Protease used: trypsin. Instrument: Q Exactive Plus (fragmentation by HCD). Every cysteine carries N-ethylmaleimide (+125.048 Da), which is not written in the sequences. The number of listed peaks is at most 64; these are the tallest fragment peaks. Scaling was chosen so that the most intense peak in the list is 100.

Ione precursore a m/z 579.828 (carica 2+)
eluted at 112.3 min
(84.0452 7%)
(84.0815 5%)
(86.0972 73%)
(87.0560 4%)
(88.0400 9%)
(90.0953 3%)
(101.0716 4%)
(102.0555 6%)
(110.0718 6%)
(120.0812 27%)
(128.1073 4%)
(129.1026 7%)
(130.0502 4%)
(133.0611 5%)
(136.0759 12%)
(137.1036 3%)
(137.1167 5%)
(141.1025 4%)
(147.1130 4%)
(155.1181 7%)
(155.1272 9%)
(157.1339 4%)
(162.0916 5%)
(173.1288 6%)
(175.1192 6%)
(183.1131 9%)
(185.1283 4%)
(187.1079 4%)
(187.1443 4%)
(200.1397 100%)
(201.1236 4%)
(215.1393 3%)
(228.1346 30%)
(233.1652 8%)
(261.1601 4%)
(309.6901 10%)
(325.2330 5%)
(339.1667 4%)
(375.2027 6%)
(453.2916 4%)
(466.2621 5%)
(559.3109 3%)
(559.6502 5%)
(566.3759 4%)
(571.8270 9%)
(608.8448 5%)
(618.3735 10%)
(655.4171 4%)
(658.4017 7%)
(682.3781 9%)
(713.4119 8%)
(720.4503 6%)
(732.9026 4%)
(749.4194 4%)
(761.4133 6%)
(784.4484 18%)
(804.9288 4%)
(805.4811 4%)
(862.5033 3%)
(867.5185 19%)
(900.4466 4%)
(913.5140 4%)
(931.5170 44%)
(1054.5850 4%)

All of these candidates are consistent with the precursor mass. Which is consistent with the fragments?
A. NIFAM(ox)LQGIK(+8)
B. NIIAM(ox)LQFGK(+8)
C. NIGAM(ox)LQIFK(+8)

Answer: A
In terms of matched b and y ions, the counts are 10 for A, 4 for B and 4 for C.

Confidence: 0.99
Ions assigned:
ion	m/z
y1	155.13
y3	325.23
y4	453.29
y5	566.38
y6	713.41
y7	784.45
y8	931.52
y8++	466.26
b2	228.13
b3	375.20
y1-H2O	137.12
y7-CH4SO	720.45
y8-CH4SO	867.52
a1	87.06
a2	200.14
IF-CO internal	233.17
IF internal	261.16
immonium Q-NH3	84.05
immonium L/I	86.10
immonium Q	101.07
immonium F	120.08